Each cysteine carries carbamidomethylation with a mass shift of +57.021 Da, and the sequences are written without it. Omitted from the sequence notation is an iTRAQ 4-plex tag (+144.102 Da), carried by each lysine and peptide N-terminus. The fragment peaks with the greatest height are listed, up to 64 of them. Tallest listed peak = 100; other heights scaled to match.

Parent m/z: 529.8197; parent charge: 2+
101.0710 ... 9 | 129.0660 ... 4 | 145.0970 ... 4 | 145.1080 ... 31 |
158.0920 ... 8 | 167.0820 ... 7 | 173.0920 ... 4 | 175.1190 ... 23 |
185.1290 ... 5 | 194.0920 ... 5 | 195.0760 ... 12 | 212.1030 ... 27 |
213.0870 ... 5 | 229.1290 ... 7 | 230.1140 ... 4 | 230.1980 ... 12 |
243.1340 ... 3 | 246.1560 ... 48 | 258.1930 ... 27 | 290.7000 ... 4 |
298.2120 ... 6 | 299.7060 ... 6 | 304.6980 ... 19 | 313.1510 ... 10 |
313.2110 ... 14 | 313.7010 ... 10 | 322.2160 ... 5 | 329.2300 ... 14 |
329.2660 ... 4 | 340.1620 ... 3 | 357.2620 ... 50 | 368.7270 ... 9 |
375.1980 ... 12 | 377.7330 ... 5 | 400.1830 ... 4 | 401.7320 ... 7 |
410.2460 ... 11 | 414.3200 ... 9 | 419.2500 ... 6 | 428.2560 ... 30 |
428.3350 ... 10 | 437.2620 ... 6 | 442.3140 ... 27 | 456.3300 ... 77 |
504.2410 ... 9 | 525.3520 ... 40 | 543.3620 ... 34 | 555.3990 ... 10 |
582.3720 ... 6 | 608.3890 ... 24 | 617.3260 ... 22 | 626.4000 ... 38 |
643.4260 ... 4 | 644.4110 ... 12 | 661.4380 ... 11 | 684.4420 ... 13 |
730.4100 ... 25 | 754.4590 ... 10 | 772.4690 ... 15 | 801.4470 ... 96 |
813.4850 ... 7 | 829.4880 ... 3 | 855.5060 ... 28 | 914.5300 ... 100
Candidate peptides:
- LALLEEAR (confidence 50%)
- IALLEEAR (confidence 50%)
The I/L forms fit the peaks equally well.
Fragment ions, assuming the first: 801.4470 -> y7; 246.1560 -> y2; 145.1080 -> whole tag; 442.3140 -> b3; 258.1930 -> b1; 730.4100 -> y6; 175.1190 -> y1; 617.3260 -> y5; 329.2300 -> b2; 684.4420 -> b5; 375.1980 -> y3; 230.1980 -> a1; 555.3990 -> b4; 414.3200 -> a3; 504.2410 -> y4; 158.0920 -> y1-NH3; 813.4850 -> b6; 229.1290 -> y2-NH3; 298.2120 -> internal ALL

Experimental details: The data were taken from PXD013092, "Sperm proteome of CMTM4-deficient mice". Species sampled: Mus musculus. Recorded for this sample: material: sperm; itraq mix: Cmtm4 knockout and wild type. Peptides were produced with trypsin as the protease. Spectrometer: Q Exactive.